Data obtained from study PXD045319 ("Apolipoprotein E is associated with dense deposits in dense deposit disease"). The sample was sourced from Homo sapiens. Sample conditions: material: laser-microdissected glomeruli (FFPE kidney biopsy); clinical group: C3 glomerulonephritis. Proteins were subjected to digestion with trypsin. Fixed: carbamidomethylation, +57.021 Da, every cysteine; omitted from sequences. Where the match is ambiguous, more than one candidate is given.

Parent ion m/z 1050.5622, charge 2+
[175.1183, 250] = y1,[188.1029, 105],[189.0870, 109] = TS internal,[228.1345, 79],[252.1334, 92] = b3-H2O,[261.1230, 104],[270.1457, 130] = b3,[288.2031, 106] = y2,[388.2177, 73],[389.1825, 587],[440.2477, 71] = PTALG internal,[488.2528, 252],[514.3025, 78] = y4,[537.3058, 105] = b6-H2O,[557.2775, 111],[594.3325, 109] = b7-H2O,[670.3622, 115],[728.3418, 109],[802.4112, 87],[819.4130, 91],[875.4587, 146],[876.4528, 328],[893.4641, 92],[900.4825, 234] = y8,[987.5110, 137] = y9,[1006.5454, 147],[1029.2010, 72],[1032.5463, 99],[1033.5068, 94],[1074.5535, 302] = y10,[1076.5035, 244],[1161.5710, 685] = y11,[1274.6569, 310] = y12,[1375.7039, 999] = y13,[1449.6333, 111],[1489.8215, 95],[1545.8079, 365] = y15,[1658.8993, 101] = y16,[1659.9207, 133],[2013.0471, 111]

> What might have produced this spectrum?
1. TAPTALGITLSSSPTSTPELR - secure, 99%

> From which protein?
Multiple PDZ domain protein (MPDZ, O75970), residues 342 to 362.

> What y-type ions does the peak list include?
y1, y2, y4, y8, y9, y10, y11, y12, y13, y15 and y16.